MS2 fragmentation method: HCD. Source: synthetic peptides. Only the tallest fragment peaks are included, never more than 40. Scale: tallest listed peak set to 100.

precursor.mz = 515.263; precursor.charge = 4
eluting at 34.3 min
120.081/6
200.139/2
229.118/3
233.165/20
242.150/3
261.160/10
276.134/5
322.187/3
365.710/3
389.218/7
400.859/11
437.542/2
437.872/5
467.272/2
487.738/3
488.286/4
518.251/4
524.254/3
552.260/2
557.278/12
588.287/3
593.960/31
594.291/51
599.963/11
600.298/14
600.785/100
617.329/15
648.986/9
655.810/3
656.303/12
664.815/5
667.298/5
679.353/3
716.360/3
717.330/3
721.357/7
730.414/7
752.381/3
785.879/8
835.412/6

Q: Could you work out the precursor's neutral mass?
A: The value is 2057.023 Da, the product of (m/z − 1.00728) and 4.

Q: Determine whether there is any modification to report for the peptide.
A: No, nothing to report.

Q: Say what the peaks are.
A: 322.187: y_2+, 717.330: y_5+, 487.738: y_7++, 552.260: y_8++, 600.785: y_9++, 400.859: y_9+++, 664.815: y_10++, 721.357: y_11++, 785.879: y_12++, 524.254: y_12+++, 835.412: y_13++, 557.278: y_13+++, 599.963: y_14+++, 648.986: y_15+++, 261.160: b_2+, 389.218: b_3+, 488.286: b_4+, 617.329: b_5+, 730.414: b_6+, 655.810: y_10-H2O++, 656.303: y_10-NH3++, 600.298: b_5-NH3+, 233.165: a_2+, 229.118: internal-VE, 242.150: internal-IQ, 276.134: internal-FQ, 120.081: immonium F

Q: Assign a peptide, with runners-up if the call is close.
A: LFQVEIQPEEKHEEFR
Confidence: 0.99